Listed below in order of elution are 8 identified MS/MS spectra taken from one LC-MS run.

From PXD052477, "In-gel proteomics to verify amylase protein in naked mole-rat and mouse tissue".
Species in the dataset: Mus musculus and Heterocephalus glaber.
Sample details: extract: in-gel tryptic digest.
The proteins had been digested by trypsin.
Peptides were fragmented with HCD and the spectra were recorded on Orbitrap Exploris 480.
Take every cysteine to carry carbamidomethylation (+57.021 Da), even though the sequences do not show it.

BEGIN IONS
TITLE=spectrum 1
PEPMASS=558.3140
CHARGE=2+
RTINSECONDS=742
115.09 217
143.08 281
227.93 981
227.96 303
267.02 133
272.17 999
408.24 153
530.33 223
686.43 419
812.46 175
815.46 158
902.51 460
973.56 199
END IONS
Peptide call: AAASEGVQVKR - confident, 99%
Modified residues: none | Formula: C46H82N16O16 | Cleavages seen: 5 of 10
Ions assigned: 115.09 a2, 143.08 b2, 408.24 y7++, 530.33 y4, 686.43 y6, 902.51 y8, 973.56 y9

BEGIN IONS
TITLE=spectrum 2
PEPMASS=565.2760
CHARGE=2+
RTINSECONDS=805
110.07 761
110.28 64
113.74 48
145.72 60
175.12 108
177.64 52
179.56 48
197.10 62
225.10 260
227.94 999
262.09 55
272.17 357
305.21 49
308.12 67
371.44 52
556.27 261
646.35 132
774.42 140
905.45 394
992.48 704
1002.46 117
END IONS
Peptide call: HSMQTEQIR - confident, 99%
Modified residues: none | Formula: C45H76N16O16S | Cleavages seen: 5 of 8
Ions assigned: 110.07 H immonium, 175.12 y1, 197.10 a2, 225.10 b2, 556.27 precursor-H2O++, 646.35 y5, 774.42 y6, 905.45 y7, 992.48 y8

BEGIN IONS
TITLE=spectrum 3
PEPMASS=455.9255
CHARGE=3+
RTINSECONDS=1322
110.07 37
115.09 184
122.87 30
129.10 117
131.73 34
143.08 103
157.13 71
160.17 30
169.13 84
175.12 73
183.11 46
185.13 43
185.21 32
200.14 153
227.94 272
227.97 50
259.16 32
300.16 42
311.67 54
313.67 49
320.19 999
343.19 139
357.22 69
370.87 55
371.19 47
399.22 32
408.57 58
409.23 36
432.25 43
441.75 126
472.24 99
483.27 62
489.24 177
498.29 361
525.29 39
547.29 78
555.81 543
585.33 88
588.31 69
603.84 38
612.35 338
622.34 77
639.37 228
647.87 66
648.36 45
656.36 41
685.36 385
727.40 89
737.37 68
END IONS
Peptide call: AALDLKDPNRPR - confident, 99%
Modified residues: none | Formula: C58H100N20O18 | Cleavages seen: 7 of 11 | Protein: RILP-like protein 1 (Rilpl1, Q9JJC6) | Position in protein: 285-296
Ions assigned: 115.09 a2, 143.08 b2, 157.13 AL-CO internal, 175.12 y1, 185.13 AL internal, 300.16 ALD internal, 311.67 y5-NH3++, 320.19 y5++, 357.22 DLK internal, 370.87 y9+++, 371.19 b4, 408.57 y10+++, 432.25 y11+++, 441.75 y7++, 472.24 DLKD internal, 498.29 y8++, 525.29 y4-NH3, 547.29 y9-NH3++, 555.81 y9++, 603.84 y10-NH3++, 612.35 y10++, 622.34 y5-NH3, 639.37 y5, 647.87 y11++, 727.40 b7, 737.37 y6-NH3

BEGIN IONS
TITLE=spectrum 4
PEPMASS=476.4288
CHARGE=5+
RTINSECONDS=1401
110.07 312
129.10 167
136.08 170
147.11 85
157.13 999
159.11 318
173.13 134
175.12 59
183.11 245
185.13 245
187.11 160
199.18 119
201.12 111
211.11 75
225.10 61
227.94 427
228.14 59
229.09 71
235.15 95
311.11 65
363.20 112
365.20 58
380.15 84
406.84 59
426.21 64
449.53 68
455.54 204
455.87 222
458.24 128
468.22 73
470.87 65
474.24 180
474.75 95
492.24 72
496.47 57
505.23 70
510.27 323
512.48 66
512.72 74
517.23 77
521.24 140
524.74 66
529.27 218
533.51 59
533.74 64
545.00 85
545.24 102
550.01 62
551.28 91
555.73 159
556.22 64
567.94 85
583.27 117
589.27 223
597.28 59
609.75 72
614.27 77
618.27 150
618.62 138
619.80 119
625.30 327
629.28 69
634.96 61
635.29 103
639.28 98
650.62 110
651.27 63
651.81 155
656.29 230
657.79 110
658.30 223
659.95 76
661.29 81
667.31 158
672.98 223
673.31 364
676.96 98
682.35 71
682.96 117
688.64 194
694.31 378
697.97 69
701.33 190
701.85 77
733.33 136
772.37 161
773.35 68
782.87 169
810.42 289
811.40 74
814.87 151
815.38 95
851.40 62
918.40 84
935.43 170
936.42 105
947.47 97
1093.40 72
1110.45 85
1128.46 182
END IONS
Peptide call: ALLNNSHYYHM(ox)AHGKDFTSR - confident, 99%
Modified residues: oxidation on M11 | Formula: C104H152N32O31S | Cleavages seen: 15 of 19 | Protein: Dihydrolipoyl dehydrogenase (DLD, G5C2C6) | Position in protein: 90-109
Ions assigned: 110.07 H immonium, 136.08 Y immonium, 157.13 a2, 175.12 y1, 185.13 b2, 363.20 y3, 474.24 y8++, 510.27 y4, 583.27 y10++, 589.27 y14+++, 618.27 y15+++, 625.30 y5, 651.81 y11++, 656.29 y16+++, 694.31 y17+++, 701.33 y12-CH4SO++, 733.33 y12++, 782.87 y13-CH4SO++, 810.42 y7, 814.87 y13++, 918.40 y15-NH3++, 947.47 y8

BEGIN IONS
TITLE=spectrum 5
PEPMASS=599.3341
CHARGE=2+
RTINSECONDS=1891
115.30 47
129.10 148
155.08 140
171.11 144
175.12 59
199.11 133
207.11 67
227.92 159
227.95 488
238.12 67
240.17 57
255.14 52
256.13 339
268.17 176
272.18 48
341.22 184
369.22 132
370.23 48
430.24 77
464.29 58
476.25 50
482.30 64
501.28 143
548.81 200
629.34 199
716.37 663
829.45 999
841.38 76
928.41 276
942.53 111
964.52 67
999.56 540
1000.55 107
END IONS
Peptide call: TPGILSQASAPR - confident, 99%
Modified residues: none | Formula: C51H88N16O17 | Cleavages seen: 10 of 11
Ions assigned: 155.08 PG internal, 171.11 a2, 175.12 y1, 199.11 b2, 238.12 b3-H2O, 255.14 y2-NH3, 256.13 b3, 268.17 PGI internal, 272.18 y2, 341.22 a4, 369.22 b4, 430.24 y4, 464.29 b5-H2O, 482.30 b5, 501.28 y5, 548.81 y11++, 629.34 y6, 716.37 y7, 829.45 y8, 942.53 y9, 999.56 y10

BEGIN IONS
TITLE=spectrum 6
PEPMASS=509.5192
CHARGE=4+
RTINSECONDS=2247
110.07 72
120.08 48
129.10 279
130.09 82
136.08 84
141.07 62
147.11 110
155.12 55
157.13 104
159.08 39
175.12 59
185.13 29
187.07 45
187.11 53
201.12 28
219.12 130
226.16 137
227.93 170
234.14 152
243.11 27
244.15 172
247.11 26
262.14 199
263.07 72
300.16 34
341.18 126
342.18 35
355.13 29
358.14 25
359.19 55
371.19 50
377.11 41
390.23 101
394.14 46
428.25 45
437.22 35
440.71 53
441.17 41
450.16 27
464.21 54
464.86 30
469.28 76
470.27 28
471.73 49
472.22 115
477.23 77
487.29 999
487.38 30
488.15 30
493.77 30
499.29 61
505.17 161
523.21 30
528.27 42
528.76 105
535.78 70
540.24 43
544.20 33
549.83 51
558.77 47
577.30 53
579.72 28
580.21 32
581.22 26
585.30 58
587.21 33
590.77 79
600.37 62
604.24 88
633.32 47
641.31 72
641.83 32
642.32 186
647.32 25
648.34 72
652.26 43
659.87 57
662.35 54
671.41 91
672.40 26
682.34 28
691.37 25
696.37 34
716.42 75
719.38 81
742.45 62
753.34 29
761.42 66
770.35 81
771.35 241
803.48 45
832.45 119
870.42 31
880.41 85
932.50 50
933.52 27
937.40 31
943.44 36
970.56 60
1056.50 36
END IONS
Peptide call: M(ox)DNQVLGYKDLAAIPKDK - confident, 99%
Modified residues: oxidation on M1 | Formula: C89H147N23O29S | Cleavages seen: 15 of 17
Ions assigned: 129.10 y1-H2O, 130.09 y1-NH3, 136.08 Y immonium, 147.11 y1, 187.11 y3-NH3++, 244.15 y4++, 262.14 y2, 263.07 b2, 300.16 DLA internal, 341.18 PKD internal, 371.19 DLAA internal, 377.11 b3, 390.23 y3, 428.25 KDLA internal, 441.17 b4-CH4SO, 464.21 GYKD internal, 469.28 y4-H2O, 487.29 y4, 488.15 b4-NH3, 505.17 b4, 540.24 b5-CH4SO, 549.83 y10++, 587.21 b5-NH3, 590.77 b10++, 600.37 y5, 604.24 b5, 647.32 b11++, 659.87 y12++, 671.41 y6, 716.42 y13++, 742.45 y7, 937.40 b8, 970.56 y9

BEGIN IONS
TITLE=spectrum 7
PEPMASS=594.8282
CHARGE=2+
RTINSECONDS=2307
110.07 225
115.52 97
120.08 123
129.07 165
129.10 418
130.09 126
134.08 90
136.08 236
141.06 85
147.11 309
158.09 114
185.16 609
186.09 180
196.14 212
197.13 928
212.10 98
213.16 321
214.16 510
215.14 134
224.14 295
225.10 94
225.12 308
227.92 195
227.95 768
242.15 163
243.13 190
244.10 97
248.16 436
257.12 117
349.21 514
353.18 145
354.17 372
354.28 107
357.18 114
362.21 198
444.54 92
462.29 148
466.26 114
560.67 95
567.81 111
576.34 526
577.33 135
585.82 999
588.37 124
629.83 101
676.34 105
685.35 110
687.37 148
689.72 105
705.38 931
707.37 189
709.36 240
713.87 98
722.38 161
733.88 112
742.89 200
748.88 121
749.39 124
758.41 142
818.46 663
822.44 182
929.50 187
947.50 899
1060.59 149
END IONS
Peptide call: QLELENLTTK - confident, 99%
Modified residues: none | Formula: C51H89N13O19 | Cleavages seen: 9 of 9 | Protein: Tyrosine-protein phosphatase non-receptor type 1 (Ptpn1, P35821) | Position in protein: 157-166
Ions assigned: 129.10 y1-H2O, 130.09 y1-NH3, 147.11 y1, 197.13 LT-H2O internal, 214.16 a2, 215.14 LT internal, 224.14 b2-H2O, 225.12 b2-NH3, 242.15 b2, 243.13 LE internal, 244.10 EN internal, 248.16 y2, 349.21 y3, 353.18 b3-H2O, 354.17 b3-NH3, 357.18 LEN internal, 462.29 y4, 576.34 y5, 585.82 precursor-H2O++, 687.37 y6-H2O, 705.38 y6, 709.36 b6-H2O, 818.46 y7, 822.44 b7-H2O, 929.50 y8-H2O, 947.50 y8, 1060.59 y9

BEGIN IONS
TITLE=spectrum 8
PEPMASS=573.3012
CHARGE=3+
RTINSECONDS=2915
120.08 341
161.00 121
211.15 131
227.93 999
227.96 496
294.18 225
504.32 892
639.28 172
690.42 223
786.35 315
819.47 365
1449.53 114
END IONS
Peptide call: KM(ox)FESFIESVPLFK - fairly confident, 90%
Modified residues: oxidation on M2 | Formula: C82H124N16O22S | Cleavages seen: 6 of 13 | Protein: cAMP-dependent protein kinase type II-alpha regulatory subunit (Prkar2a, P12367) | Position in protein: 247-260
Ions assigned: 120.08 F immonium, 211.15 PL internal, 294.18 y2, 504.32 y4, 639.28 b5, 690.42 y6, 786.35 b6, 819.47 y7